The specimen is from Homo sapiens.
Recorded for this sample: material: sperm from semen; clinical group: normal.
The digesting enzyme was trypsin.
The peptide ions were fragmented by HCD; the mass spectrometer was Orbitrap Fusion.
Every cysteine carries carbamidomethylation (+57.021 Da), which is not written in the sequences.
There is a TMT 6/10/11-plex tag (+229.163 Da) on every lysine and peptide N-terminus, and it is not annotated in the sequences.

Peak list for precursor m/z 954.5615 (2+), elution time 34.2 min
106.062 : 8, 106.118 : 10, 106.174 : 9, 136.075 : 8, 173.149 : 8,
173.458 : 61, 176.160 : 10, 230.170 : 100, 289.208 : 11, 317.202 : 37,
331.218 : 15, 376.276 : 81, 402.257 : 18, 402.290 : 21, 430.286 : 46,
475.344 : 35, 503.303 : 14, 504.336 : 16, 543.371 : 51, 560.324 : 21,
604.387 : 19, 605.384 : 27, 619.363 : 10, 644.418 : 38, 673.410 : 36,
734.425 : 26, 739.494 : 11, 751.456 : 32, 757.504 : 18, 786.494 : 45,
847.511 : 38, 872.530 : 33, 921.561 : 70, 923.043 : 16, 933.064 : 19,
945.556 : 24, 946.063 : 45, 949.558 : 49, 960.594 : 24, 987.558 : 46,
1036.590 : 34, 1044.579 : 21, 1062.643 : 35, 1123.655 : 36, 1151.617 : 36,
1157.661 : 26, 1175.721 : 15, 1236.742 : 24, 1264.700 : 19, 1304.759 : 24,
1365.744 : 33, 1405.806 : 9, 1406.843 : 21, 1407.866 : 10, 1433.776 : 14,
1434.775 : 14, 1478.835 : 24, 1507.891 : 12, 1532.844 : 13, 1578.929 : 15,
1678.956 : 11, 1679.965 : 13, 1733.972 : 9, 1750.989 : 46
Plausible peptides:
#1 SILTIDDGIFEVK - 99%
Modified residues: only the fixed ones
Molecular formula: C82[13C]8H148N16[15N]2O26
Theoretical neutral mass: 1907.1021 Da
Mass error: +3.3 ppm
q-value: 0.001
Observed mass: 1907.108 Da
Termini: one end was not made by the enzyme
Identified fragments:
230.170 → intact tag
289.208 → a1
317.202 → b1
376.276 → y1
402.290 → a2
430.286 → b2
475.344 → y2
543.371 → b3
604.387 → y3
644.418 → b4
734.425 → y4-NH3
739.494 → b5-H2O
751.456 → y4
757.504 → b5
847.511 → y5-NH3
872.530 → b6
921.561 → y6
945.556 → precursor-H2O++
946.063 → precursor-H2O++ M+1
987.558 → b7
1036.590 → y7
1044.579 → b8
1151.617 → y8
1157.661 → b9
1264.700 → y9
1365.744 → y10
1433.776 → b11
1434.775 → b11 M+1
1478.835 → y11
1532.844 → b12